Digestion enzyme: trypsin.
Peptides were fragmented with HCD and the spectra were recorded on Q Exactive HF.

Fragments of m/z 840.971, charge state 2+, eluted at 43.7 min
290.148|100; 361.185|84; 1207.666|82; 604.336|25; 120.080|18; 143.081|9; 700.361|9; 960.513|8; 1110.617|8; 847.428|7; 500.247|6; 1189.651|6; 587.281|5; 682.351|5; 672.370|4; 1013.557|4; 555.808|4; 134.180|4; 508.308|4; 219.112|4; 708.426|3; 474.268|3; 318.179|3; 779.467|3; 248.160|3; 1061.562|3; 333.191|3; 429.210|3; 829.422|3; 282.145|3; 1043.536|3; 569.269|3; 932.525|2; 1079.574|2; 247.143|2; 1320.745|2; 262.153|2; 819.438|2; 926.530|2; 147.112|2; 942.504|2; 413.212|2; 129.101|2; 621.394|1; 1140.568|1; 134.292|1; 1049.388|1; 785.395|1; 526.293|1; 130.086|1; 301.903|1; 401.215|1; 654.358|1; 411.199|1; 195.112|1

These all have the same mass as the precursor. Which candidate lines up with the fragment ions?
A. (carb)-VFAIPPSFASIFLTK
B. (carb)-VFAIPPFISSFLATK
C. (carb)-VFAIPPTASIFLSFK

A, sequence (carb)-VFAIPPSFASIFLTK. Count of matched b and y ions: 17 for A, 12 for B and 11 for C.

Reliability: fairly high, 85%
Peak assignments: y1 = 147.112, y2 = 248.160, y4 = 508.308, y5 = 621.394, y6 = 708.426, y7 = 779.467, y8 = 926.530, y9 = 1013.557, y10 = 1110.617, y10(2+) = 555.808, y11 = 1207.666, y11(2+) = 604.336, y12 = 1320.745, b1 = 143.081, b2 = 290.148, b3 = 361.185, b4 = 474.268, y1-H2O = 129.101, y1-NH3 = 130.086, y11-H2O = 1189.651, a2 = 262.153, a3 = 333.191, internal PP = 195.112, internal FA = 219.112, internal PPS = 282.145, internal PPSF = 429.210, internal PPSFA = 500.247, internal PPSFAS = 587.281, F immonium = 120.080